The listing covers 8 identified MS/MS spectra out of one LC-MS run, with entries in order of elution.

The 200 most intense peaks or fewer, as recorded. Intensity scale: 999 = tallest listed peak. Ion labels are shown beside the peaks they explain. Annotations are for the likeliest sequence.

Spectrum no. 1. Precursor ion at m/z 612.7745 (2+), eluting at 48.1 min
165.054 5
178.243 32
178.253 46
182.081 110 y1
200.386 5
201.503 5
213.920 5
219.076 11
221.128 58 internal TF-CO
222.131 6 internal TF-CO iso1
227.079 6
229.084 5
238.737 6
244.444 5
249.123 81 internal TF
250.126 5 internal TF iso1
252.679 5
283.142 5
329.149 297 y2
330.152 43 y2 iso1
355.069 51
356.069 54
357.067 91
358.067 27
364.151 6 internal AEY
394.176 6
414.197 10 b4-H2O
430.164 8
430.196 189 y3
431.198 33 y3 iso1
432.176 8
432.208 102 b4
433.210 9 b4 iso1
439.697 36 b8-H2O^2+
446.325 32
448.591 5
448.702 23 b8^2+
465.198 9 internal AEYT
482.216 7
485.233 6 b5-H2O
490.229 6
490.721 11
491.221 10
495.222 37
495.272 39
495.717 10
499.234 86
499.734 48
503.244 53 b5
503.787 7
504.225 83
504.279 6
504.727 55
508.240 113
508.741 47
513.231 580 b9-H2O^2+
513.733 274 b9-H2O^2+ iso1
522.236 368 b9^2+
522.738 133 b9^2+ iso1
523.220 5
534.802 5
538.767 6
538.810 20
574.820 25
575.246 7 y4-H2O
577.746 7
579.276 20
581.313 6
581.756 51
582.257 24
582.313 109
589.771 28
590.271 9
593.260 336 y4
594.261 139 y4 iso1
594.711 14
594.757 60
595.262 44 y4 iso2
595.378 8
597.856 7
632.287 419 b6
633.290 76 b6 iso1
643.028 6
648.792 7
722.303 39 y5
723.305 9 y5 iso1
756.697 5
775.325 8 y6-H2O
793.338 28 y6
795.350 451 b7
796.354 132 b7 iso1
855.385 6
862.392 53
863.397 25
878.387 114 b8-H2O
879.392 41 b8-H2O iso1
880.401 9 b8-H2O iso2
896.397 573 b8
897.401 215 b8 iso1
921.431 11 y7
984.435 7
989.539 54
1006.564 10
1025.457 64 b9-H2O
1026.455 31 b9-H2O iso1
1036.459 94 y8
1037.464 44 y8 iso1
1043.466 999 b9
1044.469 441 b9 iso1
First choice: STDKAEYTFY [firm]
Mods: none
Intensity explained: 81%
Taxon: Homo sapiens
Precursor neutral mass: 1223.534 Da

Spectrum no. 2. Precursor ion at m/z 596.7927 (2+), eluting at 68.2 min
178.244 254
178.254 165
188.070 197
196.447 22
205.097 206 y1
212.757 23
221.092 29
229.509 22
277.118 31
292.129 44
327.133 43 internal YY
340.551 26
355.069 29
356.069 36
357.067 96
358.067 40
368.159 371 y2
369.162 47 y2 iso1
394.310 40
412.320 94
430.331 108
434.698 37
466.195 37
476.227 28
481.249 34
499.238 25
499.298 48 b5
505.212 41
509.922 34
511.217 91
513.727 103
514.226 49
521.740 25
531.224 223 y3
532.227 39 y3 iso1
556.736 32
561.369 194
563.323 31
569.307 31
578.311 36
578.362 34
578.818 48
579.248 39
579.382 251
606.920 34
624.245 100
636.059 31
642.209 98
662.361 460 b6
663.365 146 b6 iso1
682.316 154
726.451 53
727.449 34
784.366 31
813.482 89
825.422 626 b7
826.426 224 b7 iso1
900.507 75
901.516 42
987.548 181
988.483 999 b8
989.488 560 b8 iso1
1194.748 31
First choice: SAARLYYYW [firm]
Mods: none
Intensity explained: 54%
Precursor neutral mass: 1191.571 Da

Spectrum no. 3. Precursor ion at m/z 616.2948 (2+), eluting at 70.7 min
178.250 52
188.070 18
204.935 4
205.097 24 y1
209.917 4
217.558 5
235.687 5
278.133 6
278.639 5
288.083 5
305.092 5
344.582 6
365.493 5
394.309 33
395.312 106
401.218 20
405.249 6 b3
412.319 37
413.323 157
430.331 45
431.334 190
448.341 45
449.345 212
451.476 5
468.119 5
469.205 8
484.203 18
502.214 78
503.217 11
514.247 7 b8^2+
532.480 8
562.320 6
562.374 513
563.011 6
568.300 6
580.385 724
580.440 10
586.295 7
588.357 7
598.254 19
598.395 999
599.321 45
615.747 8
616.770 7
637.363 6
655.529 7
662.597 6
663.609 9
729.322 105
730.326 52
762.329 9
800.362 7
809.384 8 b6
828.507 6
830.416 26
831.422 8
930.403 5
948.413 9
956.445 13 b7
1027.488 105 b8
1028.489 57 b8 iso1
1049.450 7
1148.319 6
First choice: KLYQEM[+15.9949]FAW [good]
Mods: oxidation on M6
Intensity explained: 6%
Taxon: Homo sapiens
Precursor neutral mass: 1230.575 Da

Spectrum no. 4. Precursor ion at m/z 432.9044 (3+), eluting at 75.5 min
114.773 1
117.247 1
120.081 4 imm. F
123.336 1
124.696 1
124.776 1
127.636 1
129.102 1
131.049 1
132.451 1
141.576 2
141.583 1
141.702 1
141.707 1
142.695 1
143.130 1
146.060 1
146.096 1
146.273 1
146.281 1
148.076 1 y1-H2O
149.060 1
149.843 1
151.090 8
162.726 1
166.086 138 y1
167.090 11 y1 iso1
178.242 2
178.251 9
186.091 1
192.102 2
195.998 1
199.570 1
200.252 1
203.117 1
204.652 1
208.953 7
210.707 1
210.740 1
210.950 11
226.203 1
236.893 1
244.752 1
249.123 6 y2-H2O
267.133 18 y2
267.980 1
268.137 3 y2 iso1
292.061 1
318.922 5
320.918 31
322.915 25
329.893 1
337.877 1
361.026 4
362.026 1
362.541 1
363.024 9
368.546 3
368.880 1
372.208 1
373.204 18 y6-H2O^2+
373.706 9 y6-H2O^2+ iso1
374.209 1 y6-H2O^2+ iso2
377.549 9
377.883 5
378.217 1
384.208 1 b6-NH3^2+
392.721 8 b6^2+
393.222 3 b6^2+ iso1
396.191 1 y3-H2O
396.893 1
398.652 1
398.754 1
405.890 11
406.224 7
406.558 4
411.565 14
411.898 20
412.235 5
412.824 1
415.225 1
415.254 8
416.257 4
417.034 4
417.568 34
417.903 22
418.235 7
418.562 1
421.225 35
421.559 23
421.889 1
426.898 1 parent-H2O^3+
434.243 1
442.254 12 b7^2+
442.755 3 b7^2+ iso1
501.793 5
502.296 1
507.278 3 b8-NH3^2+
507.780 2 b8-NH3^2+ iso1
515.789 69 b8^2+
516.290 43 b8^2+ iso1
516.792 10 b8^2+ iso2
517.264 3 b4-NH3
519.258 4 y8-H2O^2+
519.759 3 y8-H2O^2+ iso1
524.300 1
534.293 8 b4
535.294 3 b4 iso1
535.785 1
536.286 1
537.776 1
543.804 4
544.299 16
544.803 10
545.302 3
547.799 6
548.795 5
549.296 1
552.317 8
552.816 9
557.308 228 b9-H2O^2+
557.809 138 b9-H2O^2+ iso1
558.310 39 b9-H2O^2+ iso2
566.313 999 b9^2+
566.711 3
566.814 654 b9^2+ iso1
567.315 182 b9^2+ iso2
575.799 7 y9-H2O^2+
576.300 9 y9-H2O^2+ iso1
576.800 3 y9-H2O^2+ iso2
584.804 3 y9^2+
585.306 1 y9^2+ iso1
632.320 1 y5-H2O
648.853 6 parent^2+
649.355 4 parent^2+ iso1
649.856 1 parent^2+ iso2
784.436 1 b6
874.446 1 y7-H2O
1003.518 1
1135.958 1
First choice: KLYELHVFTF [good]
Mods: none
Intensity explained: 86%
Taxon: Homo sapiens
Precursor neutral mass: 1295.691 Da

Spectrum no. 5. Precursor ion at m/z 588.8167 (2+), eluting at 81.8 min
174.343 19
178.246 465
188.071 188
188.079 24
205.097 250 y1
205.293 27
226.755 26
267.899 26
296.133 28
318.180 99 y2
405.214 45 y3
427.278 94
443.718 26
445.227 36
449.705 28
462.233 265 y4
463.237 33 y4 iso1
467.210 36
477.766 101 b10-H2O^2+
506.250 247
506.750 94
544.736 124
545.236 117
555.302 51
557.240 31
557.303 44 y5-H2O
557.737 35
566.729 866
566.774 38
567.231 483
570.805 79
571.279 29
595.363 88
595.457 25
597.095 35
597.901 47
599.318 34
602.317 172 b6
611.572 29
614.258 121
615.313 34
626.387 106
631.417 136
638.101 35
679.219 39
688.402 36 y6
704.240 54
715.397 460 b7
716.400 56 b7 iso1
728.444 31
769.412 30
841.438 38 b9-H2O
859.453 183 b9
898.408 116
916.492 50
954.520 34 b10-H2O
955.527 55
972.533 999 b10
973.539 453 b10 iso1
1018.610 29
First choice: KSDASLLGSLW [firm]
Mods: none
Intensity explained: 43%
Taxon: Homo sapiens
Precursor neutral mass: 1175.619 Da

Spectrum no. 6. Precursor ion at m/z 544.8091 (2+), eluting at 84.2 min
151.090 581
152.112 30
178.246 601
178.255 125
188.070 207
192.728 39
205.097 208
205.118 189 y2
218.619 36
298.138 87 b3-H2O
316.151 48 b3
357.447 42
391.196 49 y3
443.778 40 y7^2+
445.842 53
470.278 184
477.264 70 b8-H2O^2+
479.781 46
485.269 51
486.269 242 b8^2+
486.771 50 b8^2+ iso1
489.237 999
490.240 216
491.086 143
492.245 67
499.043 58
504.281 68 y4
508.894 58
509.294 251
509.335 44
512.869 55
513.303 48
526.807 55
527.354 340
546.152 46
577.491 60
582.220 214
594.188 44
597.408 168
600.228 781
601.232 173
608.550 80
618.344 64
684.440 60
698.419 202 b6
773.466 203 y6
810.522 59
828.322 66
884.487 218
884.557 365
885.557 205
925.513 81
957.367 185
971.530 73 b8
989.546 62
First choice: DSIIRIWSV [firm]
Mods: none
Intensity explained: 15%
Taxon: Homo sapiens
Precursor neutral mass: 1087.604 Da

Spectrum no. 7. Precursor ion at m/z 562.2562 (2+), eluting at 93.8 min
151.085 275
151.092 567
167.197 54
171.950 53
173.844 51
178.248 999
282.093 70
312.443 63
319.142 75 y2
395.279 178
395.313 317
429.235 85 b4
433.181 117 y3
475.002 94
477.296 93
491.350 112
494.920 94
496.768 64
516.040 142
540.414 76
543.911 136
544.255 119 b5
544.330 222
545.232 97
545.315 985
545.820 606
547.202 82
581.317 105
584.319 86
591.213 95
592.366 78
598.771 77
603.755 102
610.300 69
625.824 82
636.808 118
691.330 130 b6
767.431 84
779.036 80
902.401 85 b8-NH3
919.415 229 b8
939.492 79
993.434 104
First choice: LSLDDFNNW [good]
Mods: none
Intensity explained: 11%
Taxon: Homo sapiens
Precursor neutral mass: 1122.498 Da

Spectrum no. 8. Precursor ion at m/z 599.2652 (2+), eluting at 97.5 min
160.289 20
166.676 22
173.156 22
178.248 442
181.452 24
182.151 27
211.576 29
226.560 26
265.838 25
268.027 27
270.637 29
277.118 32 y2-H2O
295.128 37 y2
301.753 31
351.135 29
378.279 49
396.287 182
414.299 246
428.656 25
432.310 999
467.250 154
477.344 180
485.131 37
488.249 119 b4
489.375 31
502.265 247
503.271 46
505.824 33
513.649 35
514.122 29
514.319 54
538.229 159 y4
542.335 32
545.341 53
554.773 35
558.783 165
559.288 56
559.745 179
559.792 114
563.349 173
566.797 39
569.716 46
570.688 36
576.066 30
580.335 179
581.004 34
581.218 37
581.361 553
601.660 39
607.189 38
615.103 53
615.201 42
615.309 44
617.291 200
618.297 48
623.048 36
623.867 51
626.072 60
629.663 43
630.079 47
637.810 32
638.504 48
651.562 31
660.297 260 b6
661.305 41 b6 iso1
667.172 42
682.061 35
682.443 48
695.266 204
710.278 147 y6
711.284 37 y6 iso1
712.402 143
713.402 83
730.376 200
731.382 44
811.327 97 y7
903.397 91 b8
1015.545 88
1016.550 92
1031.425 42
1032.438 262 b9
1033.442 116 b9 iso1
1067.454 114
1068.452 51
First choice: ISWTGDGWEF [firm]
Mods: none
Intensity explained: 17%
Precursor neutral mass: 1196.516 Da
Another precursor seems to contribute: FSDPGLLTALY/2 at m/z 598.81, with 467.250 -> y4, 580.335 -> y5, 617.291 -> b6, 730.376 -> b7, 1015.545 -> b10

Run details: The sample originates from Homo sapiens. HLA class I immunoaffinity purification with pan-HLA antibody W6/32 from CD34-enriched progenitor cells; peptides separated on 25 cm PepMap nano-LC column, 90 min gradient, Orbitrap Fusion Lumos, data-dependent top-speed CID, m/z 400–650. Sample details: material: CD34-enriched hematopoietic progenitor cells from mobilized blood; clinical group: benign (no hematological malignancy); extract: HLA class I peptides (W6/32 immunoaffinity); method: nano-LC-MS/MS, Orbitrap Fusion Lumos, CID, positive. Which protease was used? None; the peptides were measured undigested. Fragmentation | CID.